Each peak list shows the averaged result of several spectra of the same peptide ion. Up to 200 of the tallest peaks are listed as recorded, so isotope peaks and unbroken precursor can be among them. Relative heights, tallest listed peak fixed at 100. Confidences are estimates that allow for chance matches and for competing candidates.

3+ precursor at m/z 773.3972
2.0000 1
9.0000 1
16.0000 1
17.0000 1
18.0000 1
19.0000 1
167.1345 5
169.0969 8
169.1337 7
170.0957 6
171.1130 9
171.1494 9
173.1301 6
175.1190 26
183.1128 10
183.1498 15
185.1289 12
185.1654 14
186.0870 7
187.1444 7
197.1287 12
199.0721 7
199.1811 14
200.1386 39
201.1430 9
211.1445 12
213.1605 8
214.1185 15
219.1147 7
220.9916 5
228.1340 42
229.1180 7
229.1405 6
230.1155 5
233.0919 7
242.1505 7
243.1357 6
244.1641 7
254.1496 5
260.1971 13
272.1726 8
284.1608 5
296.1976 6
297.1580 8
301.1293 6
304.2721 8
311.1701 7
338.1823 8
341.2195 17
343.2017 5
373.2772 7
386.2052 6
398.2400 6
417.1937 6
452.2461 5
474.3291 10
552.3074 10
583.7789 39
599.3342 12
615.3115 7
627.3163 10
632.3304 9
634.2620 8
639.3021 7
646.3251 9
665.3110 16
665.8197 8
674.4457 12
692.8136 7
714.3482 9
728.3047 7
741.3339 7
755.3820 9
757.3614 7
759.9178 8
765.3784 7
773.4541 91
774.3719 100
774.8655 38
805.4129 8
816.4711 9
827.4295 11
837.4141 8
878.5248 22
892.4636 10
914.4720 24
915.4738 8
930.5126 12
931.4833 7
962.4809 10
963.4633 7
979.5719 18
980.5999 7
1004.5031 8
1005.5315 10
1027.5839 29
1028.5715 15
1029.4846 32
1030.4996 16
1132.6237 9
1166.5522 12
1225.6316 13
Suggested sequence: NLIGAYC(cam)TSLDMTGFSITLLK [99%]
Formula: C103H168N24O32S2; Calculated mass: 2317.1698 Da; Protein: PEP-dependent dihydroxyacetone kinase, dihydroxyacetone-binding subunit DhaK (dhaK, P76015); Protein positions: 314-334; Taxon: Escherichia coli
Assigned peaks: 228.13 [b2] | 200.14 [a2] | 878.52 [y8] | 979.57 [y9] | 341.22 [b3] | 260.20 [y2] | 1225.63 [y11] | 674.45 [y6] | 474.33 [y4] | 201.14 [a2 13C] | 632.33 [b6] | 187.14 [y3^2] | 615.31 [b6-NH3] | 373.28 [y3] | 242.15 [internal IGA] | 229.14 [b2 13C] | 398.24 [b4] | 417.19 [internal TSLD] | 452.25 [b5-NH3]

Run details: Sample origin: Escherichia coli. Fragmented by HCD.